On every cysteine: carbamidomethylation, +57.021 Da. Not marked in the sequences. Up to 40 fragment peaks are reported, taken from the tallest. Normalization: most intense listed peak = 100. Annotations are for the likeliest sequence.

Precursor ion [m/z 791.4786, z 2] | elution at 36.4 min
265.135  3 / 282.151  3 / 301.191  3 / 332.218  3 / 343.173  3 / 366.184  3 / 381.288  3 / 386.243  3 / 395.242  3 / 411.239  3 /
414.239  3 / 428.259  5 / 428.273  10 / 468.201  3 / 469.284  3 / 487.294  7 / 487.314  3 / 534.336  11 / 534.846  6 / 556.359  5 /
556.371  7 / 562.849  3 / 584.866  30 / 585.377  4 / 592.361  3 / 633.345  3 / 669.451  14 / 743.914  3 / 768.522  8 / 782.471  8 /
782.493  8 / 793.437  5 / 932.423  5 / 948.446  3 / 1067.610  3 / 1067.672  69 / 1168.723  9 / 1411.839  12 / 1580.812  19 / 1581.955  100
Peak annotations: {"a5": 386.24, "y4-NH3": 411.24, "b5": 414.24, "y4": 428.26, "y10 2+": 534.34, "y5": 556.36, "y11 2+": 584.87, "y6": 669.45, "y7": 768.52, "parent-H2O 2+": 782.47, "y10": 1067.67, "y11": 1168.72, "y14": 1411.84, "parent": 1581.96}
Leading candidate: GIGSVTPTTVIKPVGR
Confidence: highly likely, 90%
Modified residues: none
Formula: C70H124N20O21
Calculated monoisotopic mass: 1580.9250 Da
Precursor error: +11.2 ppm
Explained intensity: 70%
Bond coverage: 7 of 15
Neutral mass: 1580.943 Da
Order not shown by the fragments: G1-I2, G3-V5, P7-T9, P13-R16

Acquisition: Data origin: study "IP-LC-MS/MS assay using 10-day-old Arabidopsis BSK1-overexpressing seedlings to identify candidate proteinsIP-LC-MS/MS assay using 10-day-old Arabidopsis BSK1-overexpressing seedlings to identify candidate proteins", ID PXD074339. The sample was prepared from Arabidopsis thaliana. Conditions of this sample: material: seedlings; time: 10 days; extract: anti-GFP immunoprecipitation. Proteins were subjected to digestion with trypsin. Setup: timsTOF Pro, CID.